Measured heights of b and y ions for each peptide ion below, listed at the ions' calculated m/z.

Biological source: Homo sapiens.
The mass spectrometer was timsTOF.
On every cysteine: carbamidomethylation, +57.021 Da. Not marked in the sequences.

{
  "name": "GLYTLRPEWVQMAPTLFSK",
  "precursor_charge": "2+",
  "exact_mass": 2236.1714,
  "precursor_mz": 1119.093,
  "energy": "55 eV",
  "masses": [381.213, 494.297, 692.398, 704.409, 763.435],
  "heights": [1.00, 0.48, 0.62, 0.55, 0.54],
  "annotation": ["y3+", "y4+", "y6+", "b6+", "y7+"]
}

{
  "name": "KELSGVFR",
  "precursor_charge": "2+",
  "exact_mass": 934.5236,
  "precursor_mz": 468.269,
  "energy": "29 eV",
  "masses": [322.187, 371.229, 458.261, 478.277, 515.282, 565.309, 614.351, 678.393, 761.419, 807.436],
  "heights": [0.10, 0.15, 0.20, 0.20, 0.14, 0.36, 0.19, 1.00, 0.19, 0.56],
  "annotation": ["y2+", "b3+", "b4+", "y4+", "b5+", "y5+", "b6+", "y6+", "b7+", "y7+"]
}

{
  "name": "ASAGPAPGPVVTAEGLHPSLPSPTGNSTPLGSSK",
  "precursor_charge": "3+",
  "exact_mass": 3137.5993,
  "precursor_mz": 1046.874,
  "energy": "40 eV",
  "masses": [455.225, 609.299, 813.920, 848.936, 905.478, 997.521, 1048.527, 1145.580, 1342.698, 1426.743, 1490.772],
  "heights": [1.00, 0.49, 0.66, 0.10, 0.45, 0.61, 0.44, 0.56, 0.50, 0.40, 0.66],
  "annotation": ["b6+", "b8+", "y17++", "b19++", "b20++", "b22++", "y11+", "y12+", "y28++", "y30++", "y32++"]
}

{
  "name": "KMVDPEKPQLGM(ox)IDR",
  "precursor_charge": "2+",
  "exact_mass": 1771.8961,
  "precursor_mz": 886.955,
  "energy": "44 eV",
  "masses": [260.143, 474.238, 550.265, 828.428, 945.482, 1202.620, 1299.673, 1414.699],
  "heights": [0.26, 1.00, 0.79, 0.86, 0.62, 0.24, 0.60, 0.64],
  "annotation": ["b2+", "b4+", "y4+", "b7+", "y8+", "y10+", "y11+", "y12+"]
}

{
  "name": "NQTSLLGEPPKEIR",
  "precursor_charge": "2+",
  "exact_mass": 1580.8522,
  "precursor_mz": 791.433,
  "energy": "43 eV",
  "masses": [243.109, 288.203, 344.156, 431.188, 544.273, 545.341, 642.393, 657.357, 714.378, 739.446, 843.421, 868.489, 925.510, 1038.594, 1151.678, 1238.710, 1339.758],
  "heights": [0.47, 0.53, 0.36, 0.58, 0.07, 0.38, 0.16, 1.00, 0.40, 0.62, 0.71, 0.58, 0.61, 0.40, 0.25, 0.25, 0.16],
  "annotation": ["b2+", "y2+", "b3+", "b4+", "b5+", "y4+", "y5+", "b6+", "b7+", "y6+", "b8+", "y7+", "y8+", "y9+", "y10+", "y11+", "y12+"]
}

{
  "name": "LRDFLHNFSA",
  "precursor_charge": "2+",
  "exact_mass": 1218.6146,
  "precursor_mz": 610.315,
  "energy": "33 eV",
  "masses": [385.219, 532.288, 575.257, 645.372, 688.341, 782.431],
  "heights": [0.56, 1.00, 0.44, 0.67, 0.55, 0.84],
  "annotation": ["b3+", "b4+", "y5+", "b5+", "y6+", "b6+"]
}

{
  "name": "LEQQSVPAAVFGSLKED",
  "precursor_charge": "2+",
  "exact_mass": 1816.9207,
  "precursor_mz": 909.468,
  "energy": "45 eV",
  "masses": [371.193, 391.182, 499.251, 504.266, 586.283, 591.298, 648.320, 685.352, 795.388, 894.457, 965.494, 1023.547, 1133.584, 1232.652, 1319.684, 1447.743, 1575.801],
  "heights": [0.39, 0.19, 0.18, 0.48, 0.74, 0.45, 1.00, 0.69, 0.94, 0.45, 0.11, 0.21, 0.42, 0.32, 0.09, 0.19, 0.08],
  "annotation": ["b3+", "y3+", "b4+", "y4+", "b5+", "y5+", "y6+", "b6+", "y7+", "y8+", "y9+", "b10+", "y11+", "y12+", "y13+", "y14+", "y15+"]
}

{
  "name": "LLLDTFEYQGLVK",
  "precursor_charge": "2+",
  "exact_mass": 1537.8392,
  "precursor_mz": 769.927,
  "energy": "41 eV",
  "masses": [227.175, 246.181, 340.259, 359.265, 416.287, 455.286, 544.345, 556.334, 703.403, 707.409, 832.445, 836.451, 983.520, 1084.567, 1180.589, 1199.594, 1312.678],
  "heights": [0.19, 0.21, 0.33, 0.06, 0.28, 0.64, 0.41, 0.23, 0.40, 0.59, 0.15, 0.40, 1.00, 0.42, 0.10, 0.40, 0.18],
  "annotation": ["b2+", "y2+", "b3+", "y3+", "y4+", "b4+", "y5+", "b5+", "b6+", "y6+", "b7+", "y7+", "y8+", "y9+", "b10+", "y10+", "y11+"]
}

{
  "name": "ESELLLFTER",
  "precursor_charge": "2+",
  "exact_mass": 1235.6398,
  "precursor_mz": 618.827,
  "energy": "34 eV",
  "masses": [346.124, 405.209, 459.209, 552.278, 665.362, 685.377, 778.446, 891.530, 1020.572],
  "heights": [0.60, 0.41, 0.49, 1.00, 0.72, 0.50, 0.08, 0.23, 0.53],
  "annotation": ["b3+", "y3+", "b4+", "y4+", "y5+", "b6+", "y6+", "y7+", "y8+"]
}

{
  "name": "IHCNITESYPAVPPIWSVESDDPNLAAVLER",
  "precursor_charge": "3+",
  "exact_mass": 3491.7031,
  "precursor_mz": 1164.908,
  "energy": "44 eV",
  "masses": [417.246, 491.788, 516.314, 587.351, 608.277, 643.795, 658.388, 693.330, 739.356, 741.856, 790.382, 846.924, 868.398, 885.515, 900.942, 939.964, 955.430, 957.484, 982.568, 1033.014, 1054.537, 1097.536, 1097.595, 1104.071, 1118.494, 1141.052, 1188.116, 1198.565, 1212.622, 1215.546, 1286.583, 1299.654, 1313.163, 1385.652, 1595.282],
  "heights": [0.45, 0.66, 0.65, 0.33, 0.51, 0.47, 0.45, 0.29, 0.12, 0.69, 0.34, 0.57, 0.14, 0.33, 0.58, 0.60, 0.38, 0.06, 0.40, 0.65, 1.00, 0.18, 0.36, 0.48, 0.14, 0.35, 0.06, 0.52, 0.16, 0.31, 0.22, 0.48, 0.25, 0.30, 0.46],
  "annotation": ["y3+", "y9++", "y4+", "y5+", "b10++", "b11++", "y6+", "b12++", "b6+", "b13++", "b14++", "b15++", "b7+", "y8+", "y16++", "b16++", "b8+", "y17++", "y9+", "b18++", "y19++", "b19++", "y10+", "y20++", "b9+", "b20++", "y22++", "b21++", "y11+", "b10+", "b11+", "y12+", "y24++", "b12+", "b29++"]
}